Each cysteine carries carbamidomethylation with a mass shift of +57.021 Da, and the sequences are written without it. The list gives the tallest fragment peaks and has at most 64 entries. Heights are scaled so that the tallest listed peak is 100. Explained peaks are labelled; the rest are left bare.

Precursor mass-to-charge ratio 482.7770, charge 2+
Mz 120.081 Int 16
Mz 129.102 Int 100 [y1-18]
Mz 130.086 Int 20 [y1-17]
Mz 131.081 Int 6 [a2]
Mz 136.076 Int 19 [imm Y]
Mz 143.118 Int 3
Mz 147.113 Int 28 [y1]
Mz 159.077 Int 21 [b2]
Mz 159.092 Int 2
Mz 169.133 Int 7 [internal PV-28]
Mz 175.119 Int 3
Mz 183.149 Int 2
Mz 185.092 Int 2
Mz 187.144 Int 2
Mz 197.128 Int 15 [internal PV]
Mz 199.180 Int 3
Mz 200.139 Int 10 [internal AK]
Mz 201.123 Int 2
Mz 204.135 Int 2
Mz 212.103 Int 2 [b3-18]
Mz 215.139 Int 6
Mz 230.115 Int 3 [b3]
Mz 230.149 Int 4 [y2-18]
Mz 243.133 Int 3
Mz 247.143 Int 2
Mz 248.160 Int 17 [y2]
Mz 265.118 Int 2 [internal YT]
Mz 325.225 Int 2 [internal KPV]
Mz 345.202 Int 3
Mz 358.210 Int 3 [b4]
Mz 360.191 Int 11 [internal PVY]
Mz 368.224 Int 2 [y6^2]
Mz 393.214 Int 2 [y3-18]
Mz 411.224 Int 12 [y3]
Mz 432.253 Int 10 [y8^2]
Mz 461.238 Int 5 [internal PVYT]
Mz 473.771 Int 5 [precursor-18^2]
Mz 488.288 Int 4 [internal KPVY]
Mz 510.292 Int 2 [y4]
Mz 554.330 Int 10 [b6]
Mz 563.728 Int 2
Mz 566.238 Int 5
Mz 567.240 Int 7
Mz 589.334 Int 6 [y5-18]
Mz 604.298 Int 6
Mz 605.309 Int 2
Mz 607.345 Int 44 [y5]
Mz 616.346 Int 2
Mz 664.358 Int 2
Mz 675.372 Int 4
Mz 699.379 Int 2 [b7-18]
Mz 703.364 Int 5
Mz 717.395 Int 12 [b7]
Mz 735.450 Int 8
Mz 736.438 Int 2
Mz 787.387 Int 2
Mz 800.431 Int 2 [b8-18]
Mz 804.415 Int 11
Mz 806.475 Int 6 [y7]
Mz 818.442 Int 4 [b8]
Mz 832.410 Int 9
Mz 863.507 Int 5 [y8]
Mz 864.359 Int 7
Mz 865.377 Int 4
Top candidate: TGAKPVYTK
Posterior probability: 99%
Modifications: none | Theoretical neutral mass: 963.5389 Da | Error: +0.5 ppm | Bond coverage: 8 of 8 | Peptide ends: one end was not made by the enzyme

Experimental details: Recorded for this sample: organism: Metallosphaera javensis; material: whole cells; treatment: none (host monoculture). Enzymatic digestion was performed using trypsin. For these measurements the instrument was Orbitrap Exploris 480 and fragmentation was done by HCD.